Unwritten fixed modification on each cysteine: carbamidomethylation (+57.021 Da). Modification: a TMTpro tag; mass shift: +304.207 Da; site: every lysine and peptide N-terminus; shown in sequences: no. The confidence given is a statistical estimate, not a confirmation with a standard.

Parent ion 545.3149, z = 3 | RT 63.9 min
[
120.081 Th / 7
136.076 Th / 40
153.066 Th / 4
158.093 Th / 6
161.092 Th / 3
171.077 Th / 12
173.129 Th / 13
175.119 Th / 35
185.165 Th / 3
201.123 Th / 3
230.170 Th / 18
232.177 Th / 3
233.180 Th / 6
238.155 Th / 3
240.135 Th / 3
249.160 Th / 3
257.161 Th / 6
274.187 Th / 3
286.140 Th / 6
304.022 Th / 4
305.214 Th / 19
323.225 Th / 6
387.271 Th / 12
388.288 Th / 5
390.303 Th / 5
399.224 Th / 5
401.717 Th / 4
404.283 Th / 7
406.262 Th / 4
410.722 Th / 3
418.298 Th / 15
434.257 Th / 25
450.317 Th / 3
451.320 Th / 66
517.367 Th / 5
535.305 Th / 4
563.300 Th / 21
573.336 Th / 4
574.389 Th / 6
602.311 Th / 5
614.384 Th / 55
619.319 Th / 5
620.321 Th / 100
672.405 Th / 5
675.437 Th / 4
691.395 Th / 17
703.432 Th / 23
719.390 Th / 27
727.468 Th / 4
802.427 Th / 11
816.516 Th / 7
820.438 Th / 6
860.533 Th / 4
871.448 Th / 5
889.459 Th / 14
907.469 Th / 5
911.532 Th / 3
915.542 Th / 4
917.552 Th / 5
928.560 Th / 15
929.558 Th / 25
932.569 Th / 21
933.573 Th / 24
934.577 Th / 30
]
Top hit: EEGVTSLYK, 0.99
PTMs: only the fixed ones
Chemical formula: C61[13C]14H122N12[15N]4O23
Calculated monoisotopic mass: 1632.9220 Da
Precursor mass error: +0.5 ppm
Intensity explained: 54%
Cleavages seen: 8 of 8
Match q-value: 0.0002
Organism: Rattus norvegicus
Observed mass: 1632.923 Da
Annotation:
[
120.081 Th / 7 "unassigned"
136.076 Th / 40 "Imm-Y"
153.066 Th / 4 "unassigned"
158.093 Th / 6 "unassigned"
161.092 Th / 3 "unassigned"
171.077 Th / 12 "unassigned"
173.129 Th / 13 "int VT-CO"
175.119 Th / 35 "unassigned"
185.165 Th / 3 "unassigned"
201.123 Th / 3 "int VT"
230.170 Th / 18 "unassigned"
232.177 Th / 3 "unassigned"
233.180 Th / 6 "unassigned"
238.155 Th / 3 "unassigned"
240.135 Th / 3 "unassigned"
249.160 Th / 3 "unassigned"
257.161 Th / 6 "unassigned"
274.187 Th / 3 "unassigned"
286.140 Th / 6 "int EGV"
304.022 Th / 4 "unassigned"
305.214 Th / 19 "intact tag"
323.225 Th / 6 "unassigned"
387.271 Th / 12 "unassigned"
388.288 Th / 5 "unassigned"
390.303 Th / 5 "unassigned"
399.224 Th / 5 "unassigned"
401.717 Th / 4 "unassigned"
404.283 Th / 7 "unassigned"
406.262 Th / 4 "a1"
410.722 Th / 3 "unassigned"
418.298 Th / 15 "unassigned"
434.257 Th / 25 "b1"
450.317 Th / 3 "unassigned"
451.320 Th / 66 "y1"
517.367 Th / 5 "unassigned"
535.305 Th / 4 "a2"
563.300 Th / 21 "b2"
573.336 Th / 4 "unassigned"
574.389 Th / 6 "unassigned"
602.311 Th / 5 "b3-H2O"
614.384 Th / 55 "y2"
619.319 Th / 5 "unassigned"
620.321 Th / 100 "b3"
672.405 Th / 5 "unassigned"
675.437 Th / 4 "unassigned"
691.395 Th / 17 "a4"
703.432 Th / 23 "unassigned"
719.390 Th / 27 "b4"
727.468 Th / 4 "y3"
802.427 Th / 11 "b5-H2O"
816.516 Th / 7 "unassigned"
820.438 Th / 6 "b5"
860.533 Th / 4 "unassigned"
871.448 Th / 5 "unassigned"
889.459 Th / 14 "b6-H2O"
907.469 Th / 5 "b6"
911.532 Th / 3 "unassigned"
915.542 Th / 4 "y5"
917.552 Th / 5 "unassigned"
928.560 Th / 15 "unassigned"
929.558 Th / 25 "unassigned"
932.569 Th / 21 "unassigned"
933.573 Th / 24 "unassigned"
934.577 Th / 30 "unassigned"
]

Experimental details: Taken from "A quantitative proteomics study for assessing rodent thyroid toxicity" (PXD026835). Taxonomy: Rattus norvegicus. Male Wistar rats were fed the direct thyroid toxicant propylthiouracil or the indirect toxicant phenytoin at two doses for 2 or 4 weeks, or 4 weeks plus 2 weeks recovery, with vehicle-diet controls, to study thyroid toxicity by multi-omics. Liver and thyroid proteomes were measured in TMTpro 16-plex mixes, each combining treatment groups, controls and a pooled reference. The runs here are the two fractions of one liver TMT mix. Recorded for this sample: strain: Wistar (RjHan:WI), male; material: liver; fraction: 1. Protease: trypsin. Run on Q Exactive HF, fragmented with HCD.